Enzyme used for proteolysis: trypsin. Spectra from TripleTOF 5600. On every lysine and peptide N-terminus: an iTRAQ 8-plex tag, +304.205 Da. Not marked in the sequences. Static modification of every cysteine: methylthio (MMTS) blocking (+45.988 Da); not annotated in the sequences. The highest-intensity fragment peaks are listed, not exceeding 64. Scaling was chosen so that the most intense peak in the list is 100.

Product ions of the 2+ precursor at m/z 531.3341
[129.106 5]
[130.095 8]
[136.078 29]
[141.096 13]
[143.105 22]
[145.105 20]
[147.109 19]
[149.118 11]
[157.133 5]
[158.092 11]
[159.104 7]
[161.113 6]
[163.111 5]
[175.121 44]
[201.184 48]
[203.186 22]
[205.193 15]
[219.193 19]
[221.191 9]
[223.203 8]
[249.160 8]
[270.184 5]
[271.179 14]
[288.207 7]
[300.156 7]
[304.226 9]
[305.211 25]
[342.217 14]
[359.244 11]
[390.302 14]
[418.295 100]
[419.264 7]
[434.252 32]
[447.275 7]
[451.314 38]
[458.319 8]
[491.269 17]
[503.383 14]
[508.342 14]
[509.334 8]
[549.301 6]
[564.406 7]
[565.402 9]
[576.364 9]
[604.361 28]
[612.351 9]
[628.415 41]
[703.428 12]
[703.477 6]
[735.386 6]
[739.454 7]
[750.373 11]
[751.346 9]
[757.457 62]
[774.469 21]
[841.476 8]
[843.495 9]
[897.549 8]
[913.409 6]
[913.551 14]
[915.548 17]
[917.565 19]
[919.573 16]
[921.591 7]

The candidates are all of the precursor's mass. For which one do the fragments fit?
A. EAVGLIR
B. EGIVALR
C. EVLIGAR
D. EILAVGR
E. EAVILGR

Candidate B, EGIVALR. The matched b and y ions number 6 for A, 9 for B, 3 for C, 3 for D and 4 for E.

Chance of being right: 0.95
Explained peaks:
mz,ion
158.092,y1-NH3
175.121,y1
270.184,internal GIV
271.179,y2-NH3
288.207,y2
305.211,cleaved tag
342.217,y3-NH3
359.244,y3
434.252,b1
491.269,b2
576.364,a3
604.361,b3
628.415,y6
703.428,b4
774.469,b5